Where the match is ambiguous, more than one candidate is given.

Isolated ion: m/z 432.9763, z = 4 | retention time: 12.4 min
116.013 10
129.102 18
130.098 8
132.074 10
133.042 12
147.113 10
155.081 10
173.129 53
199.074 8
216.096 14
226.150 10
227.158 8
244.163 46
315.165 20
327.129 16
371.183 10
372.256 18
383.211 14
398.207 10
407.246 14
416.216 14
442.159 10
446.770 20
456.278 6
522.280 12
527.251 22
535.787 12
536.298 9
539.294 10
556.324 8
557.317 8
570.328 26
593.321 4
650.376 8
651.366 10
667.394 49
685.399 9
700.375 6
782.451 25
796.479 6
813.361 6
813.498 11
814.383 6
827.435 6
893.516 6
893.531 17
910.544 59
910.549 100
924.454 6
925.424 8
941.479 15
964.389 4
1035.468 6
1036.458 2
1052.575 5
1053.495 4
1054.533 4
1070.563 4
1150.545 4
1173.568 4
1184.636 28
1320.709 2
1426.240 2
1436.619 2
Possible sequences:
1. SLNTENC(cam)PGLRDKPK (high)
Formula: C71H121N23O25S
Theoretical neutral mass: 1727.8625 Da
Backbone bonds with an ion: 9 of 14
Protein: Caspase a-like (LOC109079016, A0A9Q9X8Z8)
Position in protein: 266-280
Species: Cyprinus carpio
Precursor neutral mass: 1727.876 Da
Order not fixed by the main ion series: S1-N3, G9-D12
Marked peaks:
mz,ion
910.549,y8
173.129,a2
244.163,y2
1184.636,y10
527.251,b5-H2O
446.770,y8-H2O 2+
315.165,b3
129.102,y1-H2O
372.256,y3
407.246,y7 2+
216.096,internal NT
416.216,b4
535.787,y9 2+
133.042,imm(C(cam))
813.498,y7
539.294,internal PGLRD
155.081,internal PG
147.113,y1
398.207,b4-H2O
796.479,y7-NH3
893.516,y8-NH3
1052.575,y9-H2O
1070.563,y9

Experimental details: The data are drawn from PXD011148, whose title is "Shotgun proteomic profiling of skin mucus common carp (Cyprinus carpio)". Species of origin: Cyprinus carpio. The study examines how common carp skin mucus proteins change after exposure to the ciliate parasite Ichthyophthirius multifiliis. Fish were exposed by cohabitation with naturally infected gourami, and their skin mucus was sampled at 1 and 9 days post-exposure, alongside non-exposed controls (3 fish per group). Mucus solubilized in urea/thiourea/CHAPS lysis buffer, sonicated; 1D SDS-PAGE, silver staining, in-gel trypsin digestion; nano-LC on a 25 cm PepMap C18 column, TripleTOF 5600+ with IDA library runs and SWATH quantification. Conditions of this sample: material: skin mucus; treatment: non-exposed control; group: non-exposed control. Proteins were digested with trypsin. Run on TripleTOF 5600.